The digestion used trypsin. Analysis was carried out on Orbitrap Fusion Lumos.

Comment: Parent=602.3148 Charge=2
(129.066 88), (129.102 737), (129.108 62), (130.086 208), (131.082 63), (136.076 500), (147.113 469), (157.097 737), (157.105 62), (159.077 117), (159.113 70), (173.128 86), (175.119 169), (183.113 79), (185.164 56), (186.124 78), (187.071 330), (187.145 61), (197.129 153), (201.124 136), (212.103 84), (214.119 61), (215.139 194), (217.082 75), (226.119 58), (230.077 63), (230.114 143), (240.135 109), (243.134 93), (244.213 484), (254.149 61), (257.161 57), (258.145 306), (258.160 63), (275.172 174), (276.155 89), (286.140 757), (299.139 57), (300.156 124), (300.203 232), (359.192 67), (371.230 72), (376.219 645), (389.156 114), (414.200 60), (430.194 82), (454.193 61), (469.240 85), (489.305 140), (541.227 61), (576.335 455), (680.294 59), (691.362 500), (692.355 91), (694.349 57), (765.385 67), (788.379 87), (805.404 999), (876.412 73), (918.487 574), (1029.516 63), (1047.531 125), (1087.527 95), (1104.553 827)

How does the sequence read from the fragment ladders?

Given a precursor m/z of 602.3148 and a charge of 2+, the neutral mass equals 1202.615 Da.

The y ions, taken from the C-terminus, build up from water plus a proton (19.018):
y1 147.113: +128.095 = K
y2 275.172: +128.059 = Q
y3 376.219: +101.047 = T
y4 489.305: +113.086 = L/I
y5 576.335: +87.030 = S
y6 691.362: +115.027 = D
y7 805.404: +114.042 = N
y8 918.487: +113.083 = L/I
y9 1047.531: +129.044 = E
y10 1104.553: +57.022 = G
From: last y ion; to: whole peptide (MH+); difference: 99.07 = V

The b series goes from the N-terminus, and its starting value is a proton (1.007):
b 157.097: +156.090 = possibly R, or G + V (order not shown)
b 286.140: +129.043 = E

The assignment is VGELNDSITQK, and calculation gives its mass as 1202.614 Da. Caveat: nothing in these steps tells L from I.

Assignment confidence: very strong
Explained peaks: a(2) at 129.102, y(1)-NH3 at 130.086, y(1) at 147.113, b(2) at 157.097, internal GE-CO at 159.077, internal SI-CO at 173.128, internal SI-H2O at 183.113, internal GE at 187.071, internal IT-CO at 187.145, internal IT-H2O at 197.129, internal SI at 201.124, internal TQ-H2O at 212.103, internal IT at 215.139, internal ND at 230.077, internal TQ at 230.114, internal EL at 243.134, y(2)-H2O at 257.161, a(3) at 258.145, y(2) at 275.172, b(3) at 286.140, internal GEL at 300.156, y(3)-NH3 at 359.192, y(3) at 376.219, internal GELN at 414.200, internal LNDS at 430.194, y(4) at 489.305, y(5) at 576.335, y(6) at 691.362, y(7)-NH3 at 788.379, y(7) at 805.404, y(8) at 918.487, y(9)-H2O at 1029.516, y(9) at 1047.531, y(10)-NH3 at 1087.527, y(10) at 1104.553